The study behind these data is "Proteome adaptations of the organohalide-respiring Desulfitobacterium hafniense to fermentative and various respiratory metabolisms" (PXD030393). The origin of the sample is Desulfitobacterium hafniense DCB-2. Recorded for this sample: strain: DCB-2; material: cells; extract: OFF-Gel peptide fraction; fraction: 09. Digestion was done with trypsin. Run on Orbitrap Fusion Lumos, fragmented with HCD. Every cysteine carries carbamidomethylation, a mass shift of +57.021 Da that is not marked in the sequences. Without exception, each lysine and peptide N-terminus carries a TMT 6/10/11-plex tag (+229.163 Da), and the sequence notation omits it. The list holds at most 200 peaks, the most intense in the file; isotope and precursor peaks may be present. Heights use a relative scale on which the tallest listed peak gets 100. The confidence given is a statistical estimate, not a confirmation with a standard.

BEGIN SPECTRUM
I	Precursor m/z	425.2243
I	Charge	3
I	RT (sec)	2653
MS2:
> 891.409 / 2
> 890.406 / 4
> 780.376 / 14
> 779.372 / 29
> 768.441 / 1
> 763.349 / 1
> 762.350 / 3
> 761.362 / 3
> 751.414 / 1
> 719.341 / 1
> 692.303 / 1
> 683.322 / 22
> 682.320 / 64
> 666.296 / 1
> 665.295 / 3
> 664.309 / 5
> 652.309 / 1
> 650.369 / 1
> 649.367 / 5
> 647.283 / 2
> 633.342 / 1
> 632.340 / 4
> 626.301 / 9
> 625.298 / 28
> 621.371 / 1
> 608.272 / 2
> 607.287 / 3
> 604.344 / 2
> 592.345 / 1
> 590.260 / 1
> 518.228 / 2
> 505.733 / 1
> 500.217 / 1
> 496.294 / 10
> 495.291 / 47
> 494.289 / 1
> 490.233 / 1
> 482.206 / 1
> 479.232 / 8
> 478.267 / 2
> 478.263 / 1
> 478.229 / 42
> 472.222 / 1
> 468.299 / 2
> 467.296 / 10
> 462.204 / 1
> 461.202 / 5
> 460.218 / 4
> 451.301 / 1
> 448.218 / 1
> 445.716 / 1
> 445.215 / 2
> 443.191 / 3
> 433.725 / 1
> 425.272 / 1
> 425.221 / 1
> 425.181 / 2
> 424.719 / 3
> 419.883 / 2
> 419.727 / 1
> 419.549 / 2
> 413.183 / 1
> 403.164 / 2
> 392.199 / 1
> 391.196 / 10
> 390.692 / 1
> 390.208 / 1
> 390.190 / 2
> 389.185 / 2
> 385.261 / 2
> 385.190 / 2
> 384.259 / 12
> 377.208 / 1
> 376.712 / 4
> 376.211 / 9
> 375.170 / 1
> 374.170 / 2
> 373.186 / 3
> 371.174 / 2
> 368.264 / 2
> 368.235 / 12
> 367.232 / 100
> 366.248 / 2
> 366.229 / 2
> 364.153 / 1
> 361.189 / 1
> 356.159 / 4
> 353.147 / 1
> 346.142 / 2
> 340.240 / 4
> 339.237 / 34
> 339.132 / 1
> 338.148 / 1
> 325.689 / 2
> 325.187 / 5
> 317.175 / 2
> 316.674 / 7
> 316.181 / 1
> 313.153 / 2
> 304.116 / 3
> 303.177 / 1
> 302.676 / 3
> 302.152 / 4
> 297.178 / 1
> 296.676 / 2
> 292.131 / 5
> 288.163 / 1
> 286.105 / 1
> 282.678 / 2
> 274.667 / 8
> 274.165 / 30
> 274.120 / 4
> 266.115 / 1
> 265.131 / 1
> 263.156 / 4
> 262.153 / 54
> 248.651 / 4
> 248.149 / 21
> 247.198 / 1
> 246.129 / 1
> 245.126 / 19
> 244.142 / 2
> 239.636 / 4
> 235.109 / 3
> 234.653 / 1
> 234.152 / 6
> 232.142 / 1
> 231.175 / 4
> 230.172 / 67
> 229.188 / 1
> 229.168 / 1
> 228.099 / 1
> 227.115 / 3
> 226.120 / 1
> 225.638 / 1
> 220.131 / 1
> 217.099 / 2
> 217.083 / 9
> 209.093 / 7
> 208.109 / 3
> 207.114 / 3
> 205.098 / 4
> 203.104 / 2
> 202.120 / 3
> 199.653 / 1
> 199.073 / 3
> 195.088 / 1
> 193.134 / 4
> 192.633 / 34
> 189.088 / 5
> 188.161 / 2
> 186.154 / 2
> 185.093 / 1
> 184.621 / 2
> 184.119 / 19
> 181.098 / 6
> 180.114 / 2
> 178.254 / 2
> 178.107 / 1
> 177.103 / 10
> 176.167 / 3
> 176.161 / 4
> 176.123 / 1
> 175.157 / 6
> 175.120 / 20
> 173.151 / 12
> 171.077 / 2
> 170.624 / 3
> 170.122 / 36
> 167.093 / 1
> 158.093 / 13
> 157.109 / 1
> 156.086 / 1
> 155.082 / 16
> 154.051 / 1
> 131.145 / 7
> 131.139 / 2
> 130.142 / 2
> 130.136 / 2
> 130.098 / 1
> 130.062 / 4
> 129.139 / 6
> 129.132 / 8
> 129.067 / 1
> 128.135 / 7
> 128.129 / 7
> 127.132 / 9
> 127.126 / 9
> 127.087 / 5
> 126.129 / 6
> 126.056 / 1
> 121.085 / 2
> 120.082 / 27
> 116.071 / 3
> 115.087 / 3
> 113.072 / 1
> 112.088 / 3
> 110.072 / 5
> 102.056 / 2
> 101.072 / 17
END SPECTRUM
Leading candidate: HQPGFSESR
Conf.: confident
PTMs: only the fixed ones
Molecular formula: C52[13C]4H85N16[15N]O17
Calculated mass: 1272.6414 Da
Matched intensity: 77%
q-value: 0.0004
Source protein: FAD dependent oxidoreductase (Dhaf_3145, B8G1B5)
Residues: 421-429
Peak assignments: 101.072 Imm-Q, 102.056 Imm-E, 110.072 Imm-H, 112.088 Imm-R-17, 120.082 Imm-F, 121.085 Imm-F isotope, 126.129 reporter ion, 127.087 PG-28 internal, 127.126 reporter ion, 127.132 reporter ion, 128.129 reporter ion, 128.135 reporter ion, 129.132 reporter ion, 129.139 reporter ion, 130.136 reporter ion, 130.142 reporter ion, 131.139 reporter ion, 131.145 reporter ion, 155.082 PG internal, 156.086 PG internal isotope, 157.109 y1-18, 158.093 y1-17, 175.120 y1, 176.123 y1 isotope, 177.103 GF-28 internal, 178.107 GF-28 internal isotope, 184.119 b1^2, 184.621 b1^2 isotope, 189.088 SE-28 internal, 199.073 SE-18 internal, 205.098 GF internal, 207.114 FS-28 internal, 217.083 SE internal, 217.099 FS-18 internal, 226.120 QP internal, 230.172 cleaved tag, 231.175 cleaved tag isotope, 235.109 FS internal, 239.636 b2-17^2, 244.142 y2-18, 245.126 y2-17, 246.129 y2-17 isotope, 248.149 b2^2, 248.651 b2^2 isotope, 262.153 y2, 263.156 y2 isotope, 274.120 GFS-18 internal, 286.105 SES-18 internal, 288.163 b3-17^2, 292.131 GFS internal, 296.676 b3^2, 297.178 b3^2 isotope, 302.152 PGF internal, 304.116 SES internal, 313.153 y5^2, 316.181 b4-18^2, 316.674 b4-17^2, 317.175 b4-17^2 isotope, 325.187 b4^2, 325.689 b4^2 isotope, 339.237 a1, 340.240 a1 isotope, 346.142 FSE-18 internal, 364.153 FSE internal, 367.232 b1, 368.235 b1 isotope, 373.186 y3-18, 374.170 y3-17, 389.185 PGFS internal, 390.190 y7^2, 390.208 b5-17^2, 390.692 y7^2 isotope, 391.196 y3, 392.199 y3 isotope, 419.549 p-17^3, 419.883 p-17^3 isotope, 425.221 p^3, 433.725 b6-17^2, 445.215 y8-18^2, 445.716 y8-18^2 isotope, 460.218 y4-18, 461.202 y4-17, 462.204 y4-17 isotope, 467.296 a2, 468.299 a2 isotope, 478.229 y4, 478.263 b2-17, 479.232 y4 isotope, 495.291 b2, 496.294 b2 isotope, 518.228 PGFSE internal, 592.345 b3, 607.287 y5-18, 608.272 y5-17, 621.371 a4, 625.298 y5, 626.301 y5 isotope, 632.340 b4-17, 633.342 b4-17 isotope, 649.367 b4, 650.369 b4 isotope, 664.309 y6-18, 665.295 y6-17, 666.296 y6-17 isotope, 682.320 y6, 683.322 y6 isotope, 761.362 y7-18, 762.350 y7-17, 763.349 y7-17 isotope, 779.372 y7, 780.376 y7 isotope, 890.406 y8-17, 891.409 y8-17 isotope